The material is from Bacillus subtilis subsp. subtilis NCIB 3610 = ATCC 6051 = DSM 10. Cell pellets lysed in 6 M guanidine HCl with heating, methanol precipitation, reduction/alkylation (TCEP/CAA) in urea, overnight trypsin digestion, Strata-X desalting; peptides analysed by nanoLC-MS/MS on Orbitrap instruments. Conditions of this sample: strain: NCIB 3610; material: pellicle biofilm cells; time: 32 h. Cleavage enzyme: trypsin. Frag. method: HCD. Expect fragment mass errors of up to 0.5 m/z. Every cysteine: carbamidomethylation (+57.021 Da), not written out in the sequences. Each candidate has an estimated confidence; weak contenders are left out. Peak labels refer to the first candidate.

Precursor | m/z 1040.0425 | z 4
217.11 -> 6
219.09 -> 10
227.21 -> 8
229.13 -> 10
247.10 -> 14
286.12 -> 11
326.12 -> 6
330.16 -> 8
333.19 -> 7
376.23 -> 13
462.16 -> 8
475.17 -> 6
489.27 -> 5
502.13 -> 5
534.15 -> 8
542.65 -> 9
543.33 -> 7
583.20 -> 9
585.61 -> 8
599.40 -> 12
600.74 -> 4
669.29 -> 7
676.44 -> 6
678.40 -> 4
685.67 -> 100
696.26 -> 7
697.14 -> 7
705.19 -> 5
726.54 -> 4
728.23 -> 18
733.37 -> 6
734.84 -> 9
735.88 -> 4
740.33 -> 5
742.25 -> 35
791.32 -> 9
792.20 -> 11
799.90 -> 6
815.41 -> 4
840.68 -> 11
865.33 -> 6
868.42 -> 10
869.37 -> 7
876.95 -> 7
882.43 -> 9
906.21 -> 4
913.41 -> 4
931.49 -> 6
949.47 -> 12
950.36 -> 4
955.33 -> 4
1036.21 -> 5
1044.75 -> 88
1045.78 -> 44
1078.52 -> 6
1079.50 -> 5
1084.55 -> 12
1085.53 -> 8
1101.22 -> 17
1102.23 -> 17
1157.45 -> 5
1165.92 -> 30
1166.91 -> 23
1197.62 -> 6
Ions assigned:
333.19 → y3
462.16 → y4
949.47 → y9
1078.52 → y10
882.43 → y17^2
1044.75 → y20^2
1101.22 → y21^2
1165.92 → y22^2
669.29 → b6
740.33 → b7
868.42 → b8
955.33 → b9
1084.55 → b10
542.65 → b10^2
1197.62 → b11
599.40 → b11^2
685.67 → b13^2
742.25 → b14^2
791.32 → b15^2
229.13 → y2-17
950.36 → y9 M+1
1079.50 → y10 M+1
1085.53 → b10 M+1
Top hit: IGITHFAQSELGDIVFVELPEVGAEIKADEPFGSVESVK - 0.99
Mods: none | Formula: C189H294N44O61 | Calculated monoisotopic mass: 4156.1256 Da | Precursor error: +3.7 ppm | Explained intensity: 53% | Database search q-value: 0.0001 | Protein: Glycine cleavage system H protein (gcvH, O32174) | Residues: 25-63 | Species: Bacillus subtilis | Order taken from the database: I1-F6, G12-D13, F16-V17, P20-V22, G23-D29, P31-V35, S37-K39